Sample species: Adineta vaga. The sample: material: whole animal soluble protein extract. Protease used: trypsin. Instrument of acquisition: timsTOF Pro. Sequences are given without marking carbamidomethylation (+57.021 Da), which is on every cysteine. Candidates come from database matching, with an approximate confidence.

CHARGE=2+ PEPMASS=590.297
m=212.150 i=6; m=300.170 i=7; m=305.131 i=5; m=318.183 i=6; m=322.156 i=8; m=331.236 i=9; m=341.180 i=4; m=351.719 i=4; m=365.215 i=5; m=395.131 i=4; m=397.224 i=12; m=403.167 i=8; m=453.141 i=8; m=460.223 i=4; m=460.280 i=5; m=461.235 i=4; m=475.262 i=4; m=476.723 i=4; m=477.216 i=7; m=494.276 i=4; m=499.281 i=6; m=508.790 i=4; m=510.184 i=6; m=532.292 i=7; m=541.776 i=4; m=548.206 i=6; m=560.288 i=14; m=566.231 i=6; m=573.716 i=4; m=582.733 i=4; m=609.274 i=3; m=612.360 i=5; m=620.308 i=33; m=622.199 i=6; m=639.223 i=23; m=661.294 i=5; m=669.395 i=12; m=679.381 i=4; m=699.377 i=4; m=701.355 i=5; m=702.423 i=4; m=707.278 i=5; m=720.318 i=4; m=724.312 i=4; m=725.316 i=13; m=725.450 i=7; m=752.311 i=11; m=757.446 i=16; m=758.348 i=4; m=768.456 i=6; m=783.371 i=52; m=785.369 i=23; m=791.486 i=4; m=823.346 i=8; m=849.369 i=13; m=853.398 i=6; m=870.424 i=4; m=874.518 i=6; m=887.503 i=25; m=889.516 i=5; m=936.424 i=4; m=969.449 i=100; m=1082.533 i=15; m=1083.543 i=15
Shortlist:
- PIWYCEIAK 99%
Mods: only the fixed ones | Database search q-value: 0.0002 | Measured neutral mass: 1178.579 Da | Cleavage: one end was not made by the enzyme | Stretches of unproven order: I7-K9
Fragment annotation:
ion	m/z
y3	331.236
y4	460.280
y5	620.308
y6	783.371
y7	969.449
y8	1082.533
y8²⁺	541.776
b3	397.224
b4	560.288
b5	720.318
b6	849.369
y7-NH3²⁺	476.723
a4	532.292
int(IW)	300.170
int(CEI)	403.167
int(YCE)	453.141
int(WYC)	510.184
int(YCEI)	566.231
int(WYCE)	639.223
y8 13C	1083.543